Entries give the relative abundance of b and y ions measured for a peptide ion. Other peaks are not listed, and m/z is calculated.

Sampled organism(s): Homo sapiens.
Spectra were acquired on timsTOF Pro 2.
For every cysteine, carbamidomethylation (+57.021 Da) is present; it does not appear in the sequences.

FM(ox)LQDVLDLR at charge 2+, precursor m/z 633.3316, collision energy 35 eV
288.203, 68.0 <y2>
295.111, 83.6 <b2>
403.230, 61.5 <y3>
408.195, 57.4 <b3>
516.314, 54.1 <y4>
536.254, 51.7 <b4>
615.382, 100.0 <y5>
730.409, 89.4 <y6>
858.468, 17.2 <y7>
863.433, 89.4 <b7>
971.552, 76.2 <y8>
1118.587, 30.3 <y9>

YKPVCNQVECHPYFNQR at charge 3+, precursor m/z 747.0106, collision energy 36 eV
292.166, 47.9 <b2>
412.706, 47.9 <y6^2+>
481.236, 54.6 <y7^2+>
708.313, 34.4 <b11^2+>
727.352, 28.8 <y5>
739.336, 49.1 <y11^2+>
796.357, 55.8 <y12^2+>
824.405, 5.5 <y6>
876.372, 100.0 <y13^2+>
925.907, 38.0 <y14^2+>
961.464, 25.8 <y7>
974.433, 66.3 <y15^2+>
1118.530, 42.9 <b9>

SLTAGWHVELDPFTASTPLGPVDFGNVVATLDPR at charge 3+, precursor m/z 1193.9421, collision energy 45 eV
272.172, 42.7 <y2>
387.199, 68.8 <y3>
601.330, 44.2 <y5>
616.309, 15.2 <b6>
672.367, 76.8 <y6>
750.396, 71.0 <y14^2+>
753.368, 47.1 <b7>
771.436, 45.7 <y7>
777.883, 100.0 <b14^2+>
778.907, 65.9 <y15^2+>
856.918, 45.7 <b16^2+>
870.504, 31.9 <y8>
883.975, 66.7 <y17^2+>
934.499, 55.1 <y18^2+>
978.015, 44.2 <y19^2+>
984.547, 79.0 <y9>
1012.510, 78.3 <b19^2+>
1041.021, 67.4 <b20^2+>
1041.569, 55.8 <y10>
1064.058, 46.4 <y21^2+>
1094.563, 35.5 <b10>
1139.081, 88.4 <b22^2+>
1188.637, 72.5 <y11>
1196.595, 32.6 <b23^2+>
1209.590, 42.0 <b11>
1270.129, 63.8 <b24^2+>
1298.640, 6.5 <b25^2+>
1300.174, 23.2 <y25^2+>
1454.729, 33.3 <b28^2+>
1556.807, 26.8 <y15>
1625.796, 68.8 <b15>

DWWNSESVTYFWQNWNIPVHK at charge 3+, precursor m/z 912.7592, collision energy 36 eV
302.114, 100.0 <b2>
480.293, 40.8 <y4>
488.193, 78.3 <b3>
602.236, 55.9 <b4>
689.268, 61.2 <b5>
707.420, 36.8 <y6>
734.878, 68.4 <y11^2+>
818.310, 43.4 <b6>
866.933, 67.8 <y13^2+>
893.499, 43.4 <y7>
905.342, 50.0 <b7>
959.984, 69.1 <y15^2+>
1007.542, 33.5 <y8>
1024.505, 84.9 <y16^2+>
1068.021, 72.4 <y17^2+>
1105.458, 40.8 <b9>
1125.042, 63.8 <y18^2+>
1135.601, 5.9 <y9>
1218.082, 58.5 <y19^2+>
1295.582, 37.5 <b20^2+>
1321.680, 43.4 <y10>
1468.748, 5.9 <y11>

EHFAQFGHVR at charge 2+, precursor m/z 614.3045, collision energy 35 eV
267.109, 73.6 <b2>
274.187, 63.5 <y2>
411.246, 66.0 <y3>
414.177, 18.2 <b3>
468.268, 33.3 <y4>
485.214, 50.9 <b4>
613.273, 5.7 <b5>
615.336, 61.0 <y5>
743.395, 49.0 <y6>
814.432, 100.0 <y7>
961.500, 50.9 <y8>

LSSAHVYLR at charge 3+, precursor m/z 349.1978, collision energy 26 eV
144.605, 3.2 <y2^2+>
288.203, 50.7 <y2>
344.200, 40.3 <y5^2+>
379.719, 45.3 <y6^2+>
423.235, 43.2 <y7^2+>
451.266, 45.7 <y3>
466.751, 31.7 <y8^2+>
550.335, 100.0 <y4>
687.394, 30.9 <y5>
758.431, 23.0 <y6>
845.463, 16.2 <y7>

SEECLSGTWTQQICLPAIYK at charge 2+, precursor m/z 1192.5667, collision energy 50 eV
310.176, 100.0 <y2>
423.260, 37.5 <y3>
494.297, 55.8 <y4>
506.155, 60.6 <b4>
591.350, 51.0 <y5>
619.239, 62.5 <b5>
704.434, 81.7 <y6>
706.271, 30.8 <b6>
864.340, 64.4 <b8>
864.465, 17.3 <y7>
977.549, 28.9 <y8>
1050.420, 56.7 <b9>
1105.607, 19.2 <y9>
1279.526, 47.1 <b11>
1334.714, 8.7 <y11>
1520.793, 17.3 <y12>

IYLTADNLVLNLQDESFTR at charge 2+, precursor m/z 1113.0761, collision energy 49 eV
276.167, 19.6 <y2>
277.155, 23.3 <b2>
390.239, 23.9 <b3>
423.235, 18.9 <y3>
491.286, 58.7 <b4>
510.267, 41.3 <y4>
562.324, 58.1 <b5>
639.310, 16.8 <y5>
677.350, 37.0 <b6>
754.337, 32.0 <y6>
791.393, 28.3 <b7>
882.395, 48.4 <y7>
904.477, 87.3 <b8>
995.479, 37.6 <y8>
1003.546, 76.7 <b9>
1109.522, 55.0 <y9>
1116.630, 25.8 <b10>
1222.606, 100.0 <y10>
1230.673, 23.9 <b11>
1321.675, 32.9 <y11>
1343.757, 49.4 <b12>
1434.759, 16.5 <y12>
1548.802, 2.8 <y13>
1586.842, 14.6 <b14>
1663.829, 3.7 <y14>

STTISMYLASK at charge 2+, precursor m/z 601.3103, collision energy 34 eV
581.329, 98.9 <y5>
712.370, 93.3 <y6>
799.402, 100.0 <y7>
912.486, 32.6 <y8>
1013.534, 25.9 <y9>

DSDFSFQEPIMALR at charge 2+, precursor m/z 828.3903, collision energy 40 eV
318.093, 54.3 <b3>
359.240, 64.6 <y3>
552.194, 44.8 <b5>
603.365, 41.4 <y5>
699.262, 74.1 <b6>
700.417, 75.9 <y6>
829.460, 100.0 <y7>
957.519, 47.4 <y8>
1104.587, 47.4 <y9>
1191.619, 19.0 <y10>

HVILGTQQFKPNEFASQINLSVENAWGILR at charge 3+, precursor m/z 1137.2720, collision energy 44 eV
350.219, 100.0 <b3>
401.287, 65.4 <y3>
458.309, 36.2 <y4>
463.303, 43.8 <b4>
625.356, 62.3 <b11^2+>
644.388, 50.8 <y5>
686.373, 85.4 <y12^2+>
715.425, 67.7 <y6>
742.915, 70.8 <y13^2+>
749.430, 72.3 <b7>
829.468, 57.7 <y7>
850.460, 63.1 <y15^2+>
855.952, 14.6 <b15^2+>
885.979, 56.9 <y16^2+>
899.468, 81.5 <b16^2+>
958.510, 38.5 <y8>
959.513, 20.8 <y17^2+>
963.497, 72.3 <b17^2+>
1020.039, 80.0 <b18^2+>
1024.557, 40.8 <b9>
1057.579, 37.7 <y9>
1077.061, 78.5 <b19^2+>
1129.582, 57.7 <y20^2+>
1133.603, 53.1 <b20^2+>
1144.611, 38.5 <y10>
1152.652, 18.5 <b10>
1177.119, 37.7 <b21^2+>
1193.629, 54.6 <y21^2+>
1226.653, 61.5 <b22^2+>
1291.174, 64.6 <b23^2+>
1348.196, 44.6 <b24^2+>
1371.738, 43.1 <y12>
1383.714, 31.5 <b25^2+>
1395.222, 53.9 <y24^2+>
1484.822, 14.6 <y13>
1587.341, 25.4 <y28^2+>

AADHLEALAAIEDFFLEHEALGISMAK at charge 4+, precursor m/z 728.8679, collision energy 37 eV
436.222, 29.3 <y4>
446.730, 55.6 <b9^2+>
508.251, 54.7 <b5>
549.307, 41.4 <y5>
593.300, 3.9 <y11^2+>
606.328, 28.0 <y6>
637.294, 91.0 <b6>
649.842, 40.1 <y12^2+>
708.331, 100.0 <b7>
719.412, 20.7 <y7>
723.376, 51.3 <y13^2+>
734.359, 28.9 <b14^2+>
790.449, 49.1 <y8>
821.415, 54.7 <b8>
854.424, 40.5 <y15^2+>
892.452, 31.5 <b9>
918.945, 59.5 <y16^2+>
919.492, 32.3 <y9>
963.489, 37.5 <b10>
975.487, 33.2 <y17^2+>
1011.006, 42.7 <y18^2+>
1046.525, 29.3 <y19^2+>
1056.551, 48.3 <y10>
1076.573, 4.3 <b11>
1185.593, 27.1 <y11>
1298.677, 11.2 <y12>

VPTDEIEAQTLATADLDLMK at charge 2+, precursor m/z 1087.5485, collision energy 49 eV
413.203, 53.7 <b4>
619.348, 28.5 <y5>
784.372, 39.8 <b7>
855.409, 100.0 <b8>
906.460, 39.8 <y8>
1369.685, 42.3 <b13>

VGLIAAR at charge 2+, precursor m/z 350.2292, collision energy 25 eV
246.156, 21.6 <y2>
270.181, 25.0 <b3>
317.193, 34.4 <y3>
430.277, 100.0 <y4>
525.340, 24.4 <b6>
543.361, 67.4 <y5>
600.383, 78.4 <y6>